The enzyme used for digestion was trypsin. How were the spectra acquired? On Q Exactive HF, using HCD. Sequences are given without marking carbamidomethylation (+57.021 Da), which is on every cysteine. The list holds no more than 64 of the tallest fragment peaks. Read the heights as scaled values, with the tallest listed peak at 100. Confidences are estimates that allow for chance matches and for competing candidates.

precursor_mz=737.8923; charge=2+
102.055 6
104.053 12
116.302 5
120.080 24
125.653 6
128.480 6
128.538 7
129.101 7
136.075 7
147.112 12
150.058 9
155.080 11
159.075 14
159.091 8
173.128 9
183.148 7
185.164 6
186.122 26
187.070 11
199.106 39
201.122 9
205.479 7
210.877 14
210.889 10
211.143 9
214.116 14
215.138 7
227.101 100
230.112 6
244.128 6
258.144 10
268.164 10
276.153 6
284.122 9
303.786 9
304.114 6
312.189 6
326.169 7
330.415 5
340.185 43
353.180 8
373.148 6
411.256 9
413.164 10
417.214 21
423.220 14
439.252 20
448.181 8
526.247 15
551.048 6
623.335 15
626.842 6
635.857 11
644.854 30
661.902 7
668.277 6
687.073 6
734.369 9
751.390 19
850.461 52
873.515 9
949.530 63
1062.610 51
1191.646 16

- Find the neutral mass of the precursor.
  Neutral mass: 1473.770 Da; formula: (m/z − 1.00728) × 2.

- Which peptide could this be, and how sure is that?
  DAPEIVVQSLFEK
Match probability: 99%
Could also be: n/a

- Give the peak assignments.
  {"PE internal": 227.10, "y8": 949.53, "y7": 850.46, "y9": 1062.61, "PEI internal": 340.19, "PE-CO internal": 199.11, "y11++": 644.85, "imm F": 120.08, "PEIV internal": 439.25, "y6": 751.39, "y10": 1191.65, "y5": 623.34, "b5": 526.25, "y3": 423.22, "a2": 159.08, "y1": 147.11, "b2": 187.07, "y11-H2O++": 635.86, "b4": 413.16, "y2-H2O": 258.14, "y6-NH3": 734.37, "SL-CO internal": 173.13, "b3": 284.12, "SL internal": 201.12, "y1-H2O": 129.10, "y2": 276.15, "imm E": 102.06}

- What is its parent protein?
  Calcium-binding protein LPS1-alpha-like (LOC116299632, A0A6P8IDD9, Actinia tenebrosa), residues 11 to 23.

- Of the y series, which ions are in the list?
  y1, y2, y3, y5, y6, y7, y8, y9, y10 and y11.

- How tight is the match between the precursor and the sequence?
  The calculated value is m/z 737.8930, and the resulting error is -1.0 ppm.

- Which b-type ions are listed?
  b2, b3, b4 and b5.